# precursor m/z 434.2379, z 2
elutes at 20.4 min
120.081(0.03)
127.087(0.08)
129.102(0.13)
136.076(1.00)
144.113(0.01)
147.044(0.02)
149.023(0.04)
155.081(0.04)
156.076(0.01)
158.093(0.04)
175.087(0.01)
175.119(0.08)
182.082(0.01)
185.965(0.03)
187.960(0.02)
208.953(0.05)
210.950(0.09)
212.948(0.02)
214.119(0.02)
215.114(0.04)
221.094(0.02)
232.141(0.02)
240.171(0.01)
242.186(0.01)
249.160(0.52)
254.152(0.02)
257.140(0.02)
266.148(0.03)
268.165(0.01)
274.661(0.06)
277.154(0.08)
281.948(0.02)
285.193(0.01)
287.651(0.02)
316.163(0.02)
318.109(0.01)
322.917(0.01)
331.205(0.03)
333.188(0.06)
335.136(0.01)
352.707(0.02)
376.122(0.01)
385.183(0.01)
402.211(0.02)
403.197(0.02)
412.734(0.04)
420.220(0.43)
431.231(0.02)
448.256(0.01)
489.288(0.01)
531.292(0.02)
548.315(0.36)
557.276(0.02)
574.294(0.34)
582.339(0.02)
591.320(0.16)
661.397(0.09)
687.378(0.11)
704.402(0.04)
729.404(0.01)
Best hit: YLK[+43.0058]STGR, 90%
PTMs: carbamylation on K3; Formula: C37H62N12O12; Bonds covered: 6 of 6; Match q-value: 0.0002; Source protein: Aconitate hydratase A (acnA, A0A918UQ99); Residues: 274-280; Organism: Echinicola pacifica; Neutral mass: 866.461 Da; Order not fixed by the main ion series: none
Peak annotations: 136.076 = imm Y, 158.093 = y1-NH3, 175.119 = y1, 215.114 = y2-NH3, 232.141 = y2, 249.160 = a2, 277.154 = b2, 285.193 = int LK[+43.0058], 287.651 = y5-NH3²⁺, 316.163 = y3-NH3, 333.188 = y3, 352.707 = y6²⁺, 402.211 = y4-H2O, 403.197 = y4-NH3, 420.220 = y4, 431.231 = b3-NH3, 448.256 = b3, 574.294 = y5-NH3, 591.320 = y5, 687.378 = y6-NH3, 704.402 = y6

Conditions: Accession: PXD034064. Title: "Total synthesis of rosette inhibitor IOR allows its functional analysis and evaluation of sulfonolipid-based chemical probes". Proteins were digested with trypsin.